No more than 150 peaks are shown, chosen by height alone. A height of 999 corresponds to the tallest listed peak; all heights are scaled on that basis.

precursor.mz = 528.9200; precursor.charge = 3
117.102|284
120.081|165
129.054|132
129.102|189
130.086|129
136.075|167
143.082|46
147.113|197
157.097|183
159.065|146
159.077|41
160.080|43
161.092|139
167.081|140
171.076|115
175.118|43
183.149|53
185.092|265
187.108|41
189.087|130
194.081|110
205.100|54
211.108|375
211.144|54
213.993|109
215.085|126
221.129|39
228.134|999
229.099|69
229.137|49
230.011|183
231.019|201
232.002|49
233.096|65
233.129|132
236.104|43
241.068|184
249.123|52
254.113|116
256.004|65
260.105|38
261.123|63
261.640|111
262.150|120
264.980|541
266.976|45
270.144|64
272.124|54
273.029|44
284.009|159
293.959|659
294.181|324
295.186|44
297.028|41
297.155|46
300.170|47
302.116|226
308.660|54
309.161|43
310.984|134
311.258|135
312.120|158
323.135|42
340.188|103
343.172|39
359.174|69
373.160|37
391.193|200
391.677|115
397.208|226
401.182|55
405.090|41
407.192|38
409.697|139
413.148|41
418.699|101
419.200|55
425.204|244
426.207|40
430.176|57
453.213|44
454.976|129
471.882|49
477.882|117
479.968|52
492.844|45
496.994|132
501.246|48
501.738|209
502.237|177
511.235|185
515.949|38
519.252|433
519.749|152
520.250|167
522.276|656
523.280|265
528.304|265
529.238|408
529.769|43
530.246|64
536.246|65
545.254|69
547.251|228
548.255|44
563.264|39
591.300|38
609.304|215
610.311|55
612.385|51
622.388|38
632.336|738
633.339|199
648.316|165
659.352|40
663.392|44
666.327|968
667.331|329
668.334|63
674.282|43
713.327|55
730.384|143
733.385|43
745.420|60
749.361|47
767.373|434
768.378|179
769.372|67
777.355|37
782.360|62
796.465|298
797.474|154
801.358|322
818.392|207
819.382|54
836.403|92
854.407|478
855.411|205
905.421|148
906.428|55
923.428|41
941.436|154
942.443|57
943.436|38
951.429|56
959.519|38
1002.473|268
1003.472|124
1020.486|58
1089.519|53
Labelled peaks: 120.081 (immonium F); 129.102 (y1-H2O); 130.086 (y1-NH3); 147.113 (y1); 211.108 (b2-NH3); 228.134 (b2); 229.137 (b2 isotope); 254.113 (int SPS-H2O); 261.640 (y4^2); 272.124 (int SPS); 294.181 (y2); 295.186 (y2 isotope); 359.174 (b3); 418.699 (y8-H2O^2); 419.200 (y8-H2O^2 isotope); 511.235 (y10-NH3^2); 522.276 (y4); 523.280 (y4 isotope); 547.251 (b5); 548.255 (b5 isotope); 563.264 (y11^2); 591.300 (y5-H2O); 609.304 (y5); 610.311 (y5 isotope); 648.316 (y6-H2O); 666.327 (y6); 667.331 (y6 isotope); 668.334 (y6 2nd isotope); 713.327 (b7-H2O); 749.361 (y7-H2O); 767.373 (y7); 768.378 (y7 isotope); 836.403 (y8-H2O); 854.407 (y8); 855.411 (y8 isotope); 923.428 (y9-H2O); 941.436 (y9); 942.443 (y9 isotope); 1020.486 (y10-H2O)
ID: VQMTSPSSTGSPMFK
Certainty: fairly confident, 90%
Error: +3.7 ppm
Backbone bonds with an ion: 12 of 14
From protein: Nuclear pore complex protein Nup153 (NUP153, P49790)
Measured neutral mass: 1583.738 Da
Stretches of unproven order: V1-Q2, P12-M13

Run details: The sample comes from Homo sapiens. The digest was prepared with trypsin. The experiment used HCD for fragmentation.